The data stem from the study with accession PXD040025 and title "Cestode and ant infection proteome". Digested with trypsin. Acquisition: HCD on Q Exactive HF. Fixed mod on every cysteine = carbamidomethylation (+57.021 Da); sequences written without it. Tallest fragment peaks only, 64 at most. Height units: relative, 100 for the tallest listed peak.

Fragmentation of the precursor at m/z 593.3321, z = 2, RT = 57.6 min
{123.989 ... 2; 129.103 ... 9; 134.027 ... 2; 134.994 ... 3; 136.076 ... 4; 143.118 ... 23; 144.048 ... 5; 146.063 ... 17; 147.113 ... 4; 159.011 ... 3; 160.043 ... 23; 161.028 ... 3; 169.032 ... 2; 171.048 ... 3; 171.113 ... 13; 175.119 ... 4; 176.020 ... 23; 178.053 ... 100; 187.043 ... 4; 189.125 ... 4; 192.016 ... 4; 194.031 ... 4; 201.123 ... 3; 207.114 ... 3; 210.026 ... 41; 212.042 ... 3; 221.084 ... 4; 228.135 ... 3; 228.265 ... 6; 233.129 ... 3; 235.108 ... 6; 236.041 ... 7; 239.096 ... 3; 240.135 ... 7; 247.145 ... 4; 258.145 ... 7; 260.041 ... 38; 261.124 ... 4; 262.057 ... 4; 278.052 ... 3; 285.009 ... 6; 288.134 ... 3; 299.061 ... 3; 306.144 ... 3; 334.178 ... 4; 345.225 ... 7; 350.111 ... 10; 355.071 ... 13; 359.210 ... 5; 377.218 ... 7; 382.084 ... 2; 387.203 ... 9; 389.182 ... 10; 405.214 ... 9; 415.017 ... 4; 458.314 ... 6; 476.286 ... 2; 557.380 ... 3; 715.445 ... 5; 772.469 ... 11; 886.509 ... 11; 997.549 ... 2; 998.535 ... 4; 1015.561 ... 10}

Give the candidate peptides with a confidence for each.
{"AVENGGTVIGLR": "99%"}

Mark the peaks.
y(1)+ (175.119); y(3)+ (345.225); y(4)+ (458.314); y(5)+ (557.380); y(7)+ (715.445); y(8)+ (772.469); y(9)+ (886.509); y(10)+ (1015.561); b(2)+ (171.113); y(10)-H2O+ (997.549); y(10)-NH3+ (998.535); a(2)+ (143.118)

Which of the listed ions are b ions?
b2.

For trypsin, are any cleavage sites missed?
It has none.

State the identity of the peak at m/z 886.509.
m/z 886.509 = y(9)+; the last 9 residues (NGGTVIGLR), charge 1+.